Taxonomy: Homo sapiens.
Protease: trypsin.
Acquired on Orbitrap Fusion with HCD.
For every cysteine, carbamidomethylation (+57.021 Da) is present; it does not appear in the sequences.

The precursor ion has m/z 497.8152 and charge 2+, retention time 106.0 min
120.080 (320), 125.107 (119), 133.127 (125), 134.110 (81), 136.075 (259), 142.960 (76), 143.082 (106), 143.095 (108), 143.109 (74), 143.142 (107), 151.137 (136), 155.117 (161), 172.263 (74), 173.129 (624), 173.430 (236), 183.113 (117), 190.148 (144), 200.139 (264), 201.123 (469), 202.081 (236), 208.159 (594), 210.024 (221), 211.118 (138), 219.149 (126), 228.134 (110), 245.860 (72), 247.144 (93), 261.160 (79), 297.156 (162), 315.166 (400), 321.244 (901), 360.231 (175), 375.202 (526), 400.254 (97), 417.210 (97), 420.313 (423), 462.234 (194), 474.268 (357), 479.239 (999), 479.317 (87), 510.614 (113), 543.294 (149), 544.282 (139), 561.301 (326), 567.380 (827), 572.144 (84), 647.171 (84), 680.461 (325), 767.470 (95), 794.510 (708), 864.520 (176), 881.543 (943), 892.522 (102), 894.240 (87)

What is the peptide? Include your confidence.
LSNIFVIGK(+4), 99%

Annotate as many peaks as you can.
120.080 (imm. F) | 133.127 (y(1)-H2O) | 134.110 (y(1)-NH3) | 151.137 (y(1)) | 173.129 (a(2)) | 183.113 (b(2)-H2O) | 190.148 (y(2)-H2O) | 200.139 (int(NI-CO)) | 201.123 (b(2)) | 202.081 (int(SN)) | 208.159 (y(2)) | 219.149 (int(FV-CO)) | 228.134 (int(NI)) | 247.144 (int(FV)) | 261.160 (int(IF)) | 297.156 (b(3)-H2O) | 315.166 (b(3)) | 321.244 (y(3)) | 360.231 (int(IFV)) | 375.202 (int(NIF)) | 420.313 (y(4)) | 462.234 (int(SNIF)) | 474.268 (int(NIFV)) | 567.380 (y(5)) | 680.461 (y(6)) | 794.510 (y(7)) | 864.520 (y(8)-NH3) | 881.543 (y(8))

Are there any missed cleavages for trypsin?
Zero.

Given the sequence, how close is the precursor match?
Error in ppm: -0.2 (calculated m/z 497.8153).